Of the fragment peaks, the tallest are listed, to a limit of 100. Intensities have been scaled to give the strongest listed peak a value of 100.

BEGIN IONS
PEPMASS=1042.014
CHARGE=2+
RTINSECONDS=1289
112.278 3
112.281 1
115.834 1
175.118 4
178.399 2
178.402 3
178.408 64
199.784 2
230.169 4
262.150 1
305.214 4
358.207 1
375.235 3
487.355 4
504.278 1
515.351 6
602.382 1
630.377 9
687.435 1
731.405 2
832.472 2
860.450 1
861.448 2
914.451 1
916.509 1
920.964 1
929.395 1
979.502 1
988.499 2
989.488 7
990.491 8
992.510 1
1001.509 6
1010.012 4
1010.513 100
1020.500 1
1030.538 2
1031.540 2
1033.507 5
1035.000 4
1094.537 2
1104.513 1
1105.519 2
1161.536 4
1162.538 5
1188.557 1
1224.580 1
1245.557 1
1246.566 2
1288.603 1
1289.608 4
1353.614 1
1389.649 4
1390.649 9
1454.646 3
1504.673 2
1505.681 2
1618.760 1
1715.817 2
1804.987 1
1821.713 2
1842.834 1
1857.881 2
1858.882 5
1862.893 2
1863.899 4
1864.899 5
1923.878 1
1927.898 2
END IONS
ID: [TMTpro]-PIDTTM[Oxidation]DEEQVELSR
Est. probability: 0.99
Modifications: a TMTpro tag on the N-terminus and oxidation on M6
Intensity explained: 24%
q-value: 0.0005
Organism: Homo sapiens
Observed mass: 2082.013 Da
Identified fragments: 175.12: y1; 262.15: y2; 305.21: intact tag; 358.21: y3-NH3; 375.24: y3; 487.36: a2; 504.28: y4; 515.35: b2; 602.38: a3; 630.38: b3; 731.41: y6; 832.47: b5; 860.45: y7; 979.50: b6; 989.49: y8; 990.49: y8 isotope; 1010.01: parent-CH4SO^2; 1030.54: b7-CH4SO; 1031.54: b7-CH4SO isotope; 1033.51: parent-NH3^2; 1094.54: b7; 1104.51: y9; 1105.52: y9 isotope; 1288.60: y11-CH4SO; 1389.65: y12-CH4SO; 1504.67: y13-CH4SO; 1505.68: y13-CH4SO isotope

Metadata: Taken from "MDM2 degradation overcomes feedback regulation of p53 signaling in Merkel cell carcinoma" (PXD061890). The sample was obtained from Homo sapiens. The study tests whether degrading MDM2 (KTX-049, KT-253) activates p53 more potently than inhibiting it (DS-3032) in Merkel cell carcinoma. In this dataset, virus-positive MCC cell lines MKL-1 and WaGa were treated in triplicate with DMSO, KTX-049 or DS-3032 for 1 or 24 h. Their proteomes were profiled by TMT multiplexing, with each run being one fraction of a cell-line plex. Enzymatic digestion was performed using trypsin. Mass spectrometer: Orbitrap Fusion Lumos. Fragmentation method: HCD.